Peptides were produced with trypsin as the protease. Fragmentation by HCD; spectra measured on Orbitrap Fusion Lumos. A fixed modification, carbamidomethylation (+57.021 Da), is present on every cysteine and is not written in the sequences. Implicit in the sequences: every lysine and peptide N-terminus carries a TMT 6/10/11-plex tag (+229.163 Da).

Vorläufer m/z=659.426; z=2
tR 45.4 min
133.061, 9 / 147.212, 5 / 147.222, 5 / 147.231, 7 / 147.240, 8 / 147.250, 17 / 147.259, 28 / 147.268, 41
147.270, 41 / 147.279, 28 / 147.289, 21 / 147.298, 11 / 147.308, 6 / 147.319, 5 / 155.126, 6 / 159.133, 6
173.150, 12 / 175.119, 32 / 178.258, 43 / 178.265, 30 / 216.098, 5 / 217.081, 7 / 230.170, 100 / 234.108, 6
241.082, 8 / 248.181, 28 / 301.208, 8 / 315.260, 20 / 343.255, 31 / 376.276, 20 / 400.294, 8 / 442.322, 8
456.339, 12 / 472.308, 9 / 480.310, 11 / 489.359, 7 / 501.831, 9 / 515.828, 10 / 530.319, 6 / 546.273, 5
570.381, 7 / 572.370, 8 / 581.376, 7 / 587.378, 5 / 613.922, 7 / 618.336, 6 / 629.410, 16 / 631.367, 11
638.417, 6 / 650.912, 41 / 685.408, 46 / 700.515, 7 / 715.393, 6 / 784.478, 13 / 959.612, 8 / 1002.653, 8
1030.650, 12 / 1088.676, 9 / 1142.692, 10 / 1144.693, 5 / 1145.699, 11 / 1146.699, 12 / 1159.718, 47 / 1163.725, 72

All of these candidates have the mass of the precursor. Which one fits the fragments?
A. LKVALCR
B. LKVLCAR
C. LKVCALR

Answer: C (LKVCALR). Match counts for b and y ions: 5 for A, 5 for B and 9 for C.

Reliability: 85%
Matched peaks: 230.170 is intact tag | 650.912 is p-NH3++ | 175.119 is y1 | 343.255 is b1 | 315.260 is a1 | 1030.650 is b5 | 480.310 is b4++ | 515.828 is b5++ | 572.370 is b6++ | 959.612 is b4 | 1002.653 is a5 | 700.515 is b2 | 618.336 is y5